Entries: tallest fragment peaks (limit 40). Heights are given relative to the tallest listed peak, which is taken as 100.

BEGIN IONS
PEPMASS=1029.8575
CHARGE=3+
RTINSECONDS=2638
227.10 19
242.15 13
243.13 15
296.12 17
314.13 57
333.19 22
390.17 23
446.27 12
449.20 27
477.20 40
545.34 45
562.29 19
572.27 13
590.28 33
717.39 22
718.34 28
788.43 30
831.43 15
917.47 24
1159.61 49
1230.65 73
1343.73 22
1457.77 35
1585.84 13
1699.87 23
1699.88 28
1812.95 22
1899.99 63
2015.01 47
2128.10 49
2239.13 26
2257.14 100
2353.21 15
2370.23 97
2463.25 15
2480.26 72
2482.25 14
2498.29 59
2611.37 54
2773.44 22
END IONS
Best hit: SPEYLQIELDSLNQNLAKNEAGDVIGTR
ID confidence: 0.99
Monoisotopic mass: 3086.5520 Da; Cleavages seen: 21 of 27; Measured neutral mass: 3086.551 Da; Order not shown by the fragments: S1-E3, K18-N19, G22-D23, G26-R28
Marked peaks: int(PE) 227.10 | int(LQ) 242.15 | b3-H2O 296.12 | b3 314.13 | y3 333.19 | int(PEY) 390.17 | y4 446.27 | a4 449.20 | b4 477.20 | y5 545.34 | a5 562.29 | b5-H2O 572.27 | b5 590.28 | y7 717.39 | b6 718.34 | y8 788.43 | b7 831.43 | y9 917.47 | y11 1159.61 | y12 1230.65 | y13 1343.73 | y14 1457.77 | y15 1585.84 | y16 1699.87 | y17 1812.95 | y18 1899.99 | y19 2015.01 | y20 2128.10 | y21-H2O 2239.13 | y21 2257.14 | y22 2370.23 | y23-H2O 2480.26 | y23 2498.29 | y24 2611.37

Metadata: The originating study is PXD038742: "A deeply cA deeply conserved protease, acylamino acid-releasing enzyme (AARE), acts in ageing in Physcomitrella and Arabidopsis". Experimental condition: organism: Physcomitrella patens. Proteins were digested with trypsin. Analysis was carried out on Q Exactive.